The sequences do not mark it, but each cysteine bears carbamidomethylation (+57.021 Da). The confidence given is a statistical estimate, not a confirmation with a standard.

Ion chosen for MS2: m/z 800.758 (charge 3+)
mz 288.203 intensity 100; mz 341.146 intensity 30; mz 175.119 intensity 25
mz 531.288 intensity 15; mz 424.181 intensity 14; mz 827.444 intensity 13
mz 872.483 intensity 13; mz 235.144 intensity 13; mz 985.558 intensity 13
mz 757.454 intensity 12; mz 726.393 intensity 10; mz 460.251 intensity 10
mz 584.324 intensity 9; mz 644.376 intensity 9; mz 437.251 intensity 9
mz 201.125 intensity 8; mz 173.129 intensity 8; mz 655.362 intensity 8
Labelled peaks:
175.12 y1 +R
288.20 y2 +I
460.25 y4 +GD
531.29 y5 +A
644.38 y6 +I
757.45 y7 +L
872.48 y8 +D
985.56 y9 +I
201.13 b2 +TV
437.25 b4 +VH
584.32 b5 +F
655.36 b6 +A
726.39 b7 +A
827.44 b8 +T
173.13 a2
341.15 internal PGAD
Rank 1: TVVHFAATPGADTFIDLIAGDIR, probability 99%
Molecular formula: C109H170N28O33 | Theoretical neutral mass: 2399.2485 Da | Explained intensity: 91% | Cleavages seen: 14 of 22 | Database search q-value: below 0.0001 | Observed mass: 2399.252 Da

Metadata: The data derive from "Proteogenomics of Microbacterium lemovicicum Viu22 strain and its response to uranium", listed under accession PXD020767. The specimen is from Microbacterium sp. LEw-1055. Proteins separated by SDS-PAGE, bands sliced and digested with trypsin; peptides analysed by nanoLC-MS/MS on a Q Exactive HF with a 180-min gradient. Recorded for this sample: strain: Viu22. Proteolysis: trypsin. The mass spectrometer used for acquisition was Q Exactive HF.